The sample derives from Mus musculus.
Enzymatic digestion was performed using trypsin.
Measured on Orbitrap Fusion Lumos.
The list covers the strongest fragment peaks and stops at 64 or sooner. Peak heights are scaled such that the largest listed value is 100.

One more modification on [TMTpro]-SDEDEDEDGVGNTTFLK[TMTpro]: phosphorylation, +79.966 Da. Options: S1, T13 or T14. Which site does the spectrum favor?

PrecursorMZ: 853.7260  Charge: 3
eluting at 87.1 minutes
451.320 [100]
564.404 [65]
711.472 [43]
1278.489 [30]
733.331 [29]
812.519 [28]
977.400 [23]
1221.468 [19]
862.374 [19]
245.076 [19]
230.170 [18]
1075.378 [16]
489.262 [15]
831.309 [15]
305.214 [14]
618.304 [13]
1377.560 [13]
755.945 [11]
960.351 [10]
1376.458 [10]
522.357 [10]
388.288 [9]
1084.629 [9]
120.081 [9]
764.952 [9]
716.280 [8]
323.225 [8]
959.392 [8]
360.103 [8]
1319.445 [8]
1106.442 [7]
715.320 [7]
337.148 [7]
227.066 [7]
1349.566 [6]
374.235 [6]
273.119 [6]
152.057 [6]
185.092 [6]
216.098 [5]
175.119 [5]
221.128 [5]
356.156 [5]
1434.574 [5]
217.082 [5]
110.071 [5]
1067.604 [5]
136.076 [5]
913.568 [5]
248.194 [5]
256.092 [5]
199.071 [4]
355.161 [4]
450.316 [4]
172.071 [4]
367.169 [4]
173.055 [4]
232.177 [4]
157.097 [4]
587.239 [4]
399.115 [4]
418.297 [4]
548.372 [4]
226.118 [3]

The modification is located at S1, i.e. [TMTpro]-S[Phospho]DEDEDEDGVGNTTFLK[TMTpro]. ion(s): b4 at 831.309, b5 at 960.351 and b6 at 1075.378 | fits: S1 | does not fit: T13. With the modification on S1 there is a fit to y4 at 812.519, b4 at 831.309 and b6 at 1075.378; with it on T14 there is not.

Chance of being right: 99%
Matched peaks: 451.320 is y1; 564.404 is y2; 711.472 is y3; 1278.489 is b9-H3PO4; 733.331 is b4-H3PO4; 812.519 is y4; 977.400 is b6-H3PO4; 1221.468 is b8-H3PO4; 862.374 is b5-H3PO4; 245.076 is internal-DE; 1075.378 is b6; 489.262 is b2-H3PO4; 831.309 is b4; 305.214 is cleaved tag; 618.304 is b3-H3PO4; 1377.560 is b10-H3PO4; 960.351 is b5; 1376.458 is b9; 1084.629 is y7; 120.081 is Imm-F; 716.280 is b3; 360.103 is internal-DED; 1319.445 is b8; 1106.442 is b7-H3PO4; 227.066 is internal-DE-H2O; 273.119 is internal-GNT; 216.098 is internal-NT; 1434.574 is b11-H3PO4; 217.082 is internal-DE-CO; 1067.604 is y7-NH3; 913.568 is y5; 172.071 is internal-GN; 173.055 is internal-DG; 157.097 is internal-GV; 587.239 is b2